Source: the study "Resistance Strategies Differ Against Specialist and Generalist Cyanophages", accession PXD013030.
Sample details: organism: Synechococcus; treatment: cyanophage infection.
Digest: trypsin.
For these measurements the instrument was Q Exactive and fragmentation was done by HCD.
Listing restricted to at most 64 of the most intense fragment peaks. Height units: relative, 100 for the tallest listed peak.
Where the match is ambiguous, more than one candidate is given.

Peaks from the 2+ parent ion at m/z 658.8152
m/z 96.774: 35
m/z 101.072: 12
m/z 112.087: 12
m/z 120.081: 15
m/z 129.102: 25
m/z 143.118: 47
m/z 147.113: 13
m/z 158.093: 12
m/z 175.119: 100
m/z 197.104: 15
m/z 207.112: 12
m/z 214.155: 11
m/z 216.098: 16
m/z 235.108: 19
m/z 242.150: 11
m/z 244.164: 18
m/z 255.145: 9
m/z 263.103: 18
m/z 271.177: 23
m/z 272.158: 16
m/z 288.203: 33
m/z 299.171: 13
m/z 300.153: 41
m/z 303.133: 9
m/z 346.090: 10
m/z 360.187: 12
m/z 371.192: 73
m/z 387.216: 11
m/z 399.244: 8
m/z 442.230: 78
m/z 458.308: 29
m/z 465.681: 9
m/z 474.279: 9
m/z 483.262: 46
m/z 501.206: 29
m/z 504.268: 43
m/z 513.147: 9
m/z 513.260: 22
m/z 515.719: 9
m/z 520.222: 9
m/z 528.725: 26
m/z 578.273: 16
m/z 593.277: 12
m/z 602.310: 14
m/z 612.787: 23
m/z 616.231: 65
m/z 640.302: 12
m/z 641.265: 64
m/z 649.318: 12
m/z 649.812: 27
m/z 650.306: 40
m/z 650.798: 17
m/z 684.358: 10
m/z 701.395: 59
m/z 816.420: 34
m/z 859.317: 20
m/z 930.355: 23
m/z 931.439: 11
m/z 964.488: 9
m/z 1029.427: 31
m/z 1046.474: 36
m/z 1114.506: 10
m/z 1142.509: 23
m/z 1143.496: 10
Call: [Carbamidomethyl]-GRDDDNEAVIR
Est. probability: 55%
Other contenders: GRD[Carbamidomethyl]DDNEAVIR (5%)
Observed mass: 1315.616 Da
Assignments (best match): {"112.087": "imm R-NH3", "158.093": "y1-NH3", "175.119": "y1", "271.177": "y2-NH3", "288.203": "y2", "300.153": "internal-EAV", "346.090": "internal-DDD", "458.308": "y4", "465.681": "b8^2", "501.206": "b4", "593.277": "y10-NH3^2", "616.231": "b5", "649.812": "precursor-H2O^2", "650.306": "precursor-NH3^2", "701.395": "y6", "816.420": "y7", "859.317": "b7", "930.355": "b8", "1029.427": "b9", "1046.474": "y9", "1114.506": "a10", "1142.509": "b10"}